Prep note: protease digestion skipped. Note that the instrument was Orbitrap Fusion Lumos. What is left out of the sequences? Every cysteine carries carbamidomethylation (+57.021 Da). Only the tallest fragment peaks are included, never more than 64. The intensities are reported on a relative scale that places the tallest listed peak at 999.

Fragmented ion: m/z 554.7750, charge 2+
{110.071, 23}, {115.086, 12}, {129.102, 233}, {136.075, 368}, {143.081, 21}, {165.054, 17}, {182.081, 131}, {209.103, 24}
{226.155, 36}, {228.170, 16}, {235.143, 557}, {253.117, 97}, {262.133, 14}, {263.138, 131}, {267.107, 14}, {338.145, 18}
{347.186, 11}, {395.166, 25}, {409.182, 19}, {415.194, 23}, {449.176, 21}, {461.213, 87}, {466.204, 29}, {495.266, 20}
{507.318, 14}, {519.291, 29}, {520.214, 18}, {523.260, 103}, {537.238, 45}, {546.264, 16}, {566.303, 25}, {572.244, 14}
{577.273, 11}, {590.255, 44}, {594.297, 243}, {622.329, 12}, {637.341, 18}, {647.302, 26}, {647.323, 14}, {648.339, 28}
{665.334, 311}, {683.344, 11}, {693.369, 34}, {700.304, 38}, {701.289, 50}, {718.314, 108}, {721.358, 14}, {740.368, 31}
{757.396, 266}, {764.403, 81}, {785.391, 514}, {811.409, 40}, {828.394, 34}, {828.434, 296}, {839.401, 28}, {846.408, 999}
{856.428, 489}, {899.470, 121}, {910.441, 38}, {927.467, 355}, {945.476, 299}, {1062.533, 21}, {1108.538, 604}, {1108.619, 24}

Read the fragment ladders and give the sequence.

In neutral form, the 2+ precursor at m/z 554.7750 has a mass of 1107.535 Da.

The y ladder begins at 19.018 (water plus a proton) and is read from the C-terminus:
y1 182.081: +163.063 = Y
y2 253.117: +71.036 = A
y4 461.213: +208.096 = a gap that fits A + H (order open)
y5 590.255: +129.042 = E
y6 718.314: +128.059 = Q
y7 846.408: +128.094 = K
y8 945.476: +99.068 = V
Delta mass, final y ion to intact peptide (MH+): 163.07 = Y

b ladder (N-terminus first), start = proton (1.007):
b2 263.138: +262.131 = a gap that fits V + Y (order open)
b4 519.291: +256.153 = a gap that fits K + Q (order open)
b5 648.339: +129.048 = E
b6 785.391: +137.052 = H
b7 856.428: +71.037 = A
b8 927.467: +71.039 = A
The gap from the last b ion to the whole peptide (MH+, less water) is 163.07, which corresponds to Y

YVKQEHAAY, calculated mass 1107.535 Da, is the peptide that was matched.

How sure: near certain, 99%
Ions assigned:
y7 846.408
prec 1108.538
a2 235.143
b6 785.391
b7 856.428
imm(Y) 136.075
b8 927.467
y8 945.476
a7 828.434
a6 757.396
b2 263.138
y1 182.081
a8 899.470
y6 718.314
int KQEH 523.260
y2 253.117
y4 461.213
y6-NH3 701.289
y5 590.255
y6-H2O 700.304
b8-NH3 910.441
y7-H2O 828.394
b4 519.291
int QEHA 466.204
b5 648.339
b7-NH3 839.401
int QEH 395.166
int HA 209.103
y7-NH3 2+ 415.194
imm(H) 110.071
int AA 143.081
int EHAA 409.182
int EHA 338.145
int VK 228.170
prec-NH3 2+ 546.264
int EH 267.107
y5-H2O 572.244
int AA-CO 115.086